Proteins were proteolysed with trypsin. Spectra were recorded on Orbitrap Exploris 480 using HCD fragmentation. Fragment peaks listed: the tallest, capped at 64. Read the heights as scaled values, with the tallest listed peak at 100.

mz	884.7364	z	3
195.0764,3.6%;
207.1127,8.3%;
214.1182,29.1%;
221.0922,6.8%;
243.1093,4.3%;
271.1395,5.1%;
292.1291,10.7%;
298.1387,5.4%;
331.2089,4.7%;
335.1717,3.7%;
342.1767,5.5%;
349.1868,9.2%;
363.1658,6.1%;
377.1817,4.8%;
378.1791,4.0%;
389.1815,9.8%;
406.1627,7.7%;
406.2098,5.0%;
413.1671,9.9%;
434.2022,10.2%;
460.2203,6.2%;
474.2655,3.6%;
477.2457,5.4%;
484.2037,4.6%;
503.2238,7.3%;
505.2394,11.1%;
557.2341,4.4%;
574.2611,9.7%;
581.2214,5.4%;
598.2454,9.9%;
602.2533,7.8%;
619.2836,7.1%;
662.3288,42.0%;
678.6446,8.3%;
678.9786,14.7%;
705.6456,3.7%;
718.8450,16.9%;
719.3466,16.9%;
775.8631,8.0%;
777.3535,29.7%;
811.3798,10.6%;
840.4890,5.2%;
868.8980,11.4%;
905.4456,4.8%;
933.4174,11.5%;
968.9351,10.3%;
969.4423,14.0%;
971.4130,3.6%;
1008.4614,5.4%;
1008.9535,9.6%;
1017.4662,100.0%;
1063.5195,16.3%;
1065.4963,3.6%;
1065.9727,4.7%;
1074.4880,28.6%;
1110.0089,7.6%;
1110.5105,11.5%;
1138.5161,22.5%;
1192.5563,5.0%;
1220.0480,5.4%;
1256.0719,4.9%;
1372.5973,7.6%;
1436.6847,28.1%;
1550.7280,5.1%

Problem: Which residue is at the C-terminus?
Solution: That is arginine (R).

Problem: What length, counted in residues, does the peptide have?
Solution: A total of 26 residues.

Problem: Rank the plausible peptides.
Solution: AAAYGANPAEDANPFEGTKN[Deamidated]GMAVER
ID confidence: confident, 99%
Lower-ranked matches: -

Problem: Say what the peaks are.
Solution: 1017.4662 y(19)^2, 662.3288 y(6), 777.3535 y(7), 214.1182 b(3), 1074.4880 y(20)^2, 1436.6847 y(13), 1138.5161 y(22)^2, 719.3466 y(13)^2+i, 718.8450 y(13)^2, 1063.5195 y(10), 969.4423 y(18)^2+i, 933.4174 y(17)^2, 1110.5105 y(21)^2+i, 868.8980 y(16)^2, 505.2394 b(6), 292.1291 int AYG, 811.3798 y(15)^2, 968.9351 y(18)^2, 434.2022 b(5), 598.2454 int PAEDAN, 413.1671 int PAED, 389.1815 y(7)^2, 1008.9535 y(19)-NH3^2, 349.1868 a(4), 775.8631 y(14)^2, 602.2533 b(7)-NH3, 1110.0089 y(21)^2, 619.2836 b(7), 221.0922 int YG, 363.1658 int AAYG, 1008.4614 y(19)-H2O^2, 1220.0480 y(23)^2, 477.2457 a(6), 298.1387 int PAE, 1550.7280 y(14), 1192.5563 y(11), 406.2098 a(5), 905.4456 y(8), 377.1817 b(4), 1065.9727 y(20)-NH3^2, 484.2037 int PAEDA, 243.1093 int GAN, 474.2655 y(4)

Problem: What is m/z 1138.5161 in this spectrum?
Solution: Identity of m/z 1138.5161: y(22)^2 - the last 22 residues (GANPAEDANPFEGTKNGMAVER), charge 2+.